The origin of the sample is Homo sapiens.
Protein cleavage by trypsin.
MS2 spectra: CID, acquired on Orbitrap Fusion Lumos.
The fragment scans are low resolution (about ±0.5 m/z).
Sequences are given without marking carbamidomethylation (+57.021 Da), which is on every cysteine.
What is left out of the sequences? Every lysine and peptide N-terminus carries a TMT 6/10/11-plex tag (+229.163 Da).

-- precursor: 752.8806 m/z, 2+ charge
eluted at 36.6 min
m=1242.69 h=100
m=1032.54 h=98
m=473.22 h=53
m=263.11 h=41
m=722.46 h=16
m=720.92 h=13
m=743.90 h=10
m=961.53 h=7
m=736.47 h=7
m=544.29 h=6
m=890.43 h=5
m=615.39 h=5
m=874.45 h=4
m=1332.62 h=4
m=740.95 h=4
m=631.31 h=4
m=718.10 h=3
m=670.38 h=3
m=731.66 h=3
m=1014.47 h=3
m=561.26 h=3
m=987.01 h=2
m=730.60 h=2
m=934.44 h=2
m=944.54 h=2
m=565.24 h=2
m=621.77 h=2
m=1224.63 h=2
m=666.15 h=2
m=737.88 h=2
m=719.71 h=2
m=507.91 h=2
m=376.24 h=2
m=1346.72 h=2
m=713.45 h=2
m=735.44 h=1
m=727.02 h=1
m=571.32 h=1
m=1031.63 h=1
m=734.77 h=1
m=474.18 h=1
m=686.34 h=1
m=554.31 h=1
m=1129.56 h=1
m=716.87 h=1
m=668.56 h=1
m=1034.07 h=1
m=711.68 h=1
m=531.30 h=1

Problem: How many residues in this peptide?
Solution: 13 residues in total.

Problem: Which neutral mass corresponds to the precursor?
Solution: Evaluating 2 × (m/z − 1.00728) gives 1503.747 Da.

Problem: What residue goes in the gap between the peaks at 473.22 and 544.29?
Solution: The residue matching the gap of 71.07 is alanine (A), residue mass 71.04.

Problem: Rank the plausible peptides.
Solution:
- ATESGAQSAPLPM[Oxidation] (0.99)

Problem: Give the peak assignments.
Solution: {"y2+": 263.11, "y3+": 376.24, "y4+": 473.22, "y5+": 544.29, "y6+": 631.31, "b3+": 531.30, "b7+": 874.45, "b8+": 961.53, "b9+": 1032.54, "b10+": 1129.56, "b11+": 1242.69, "b8-NH3+": 944.54, "b9-H2O+": 1014.47, "b11-H2O+": 1224.63, "parent-H2O++": 743.90, "y4+ isotope": 474.18}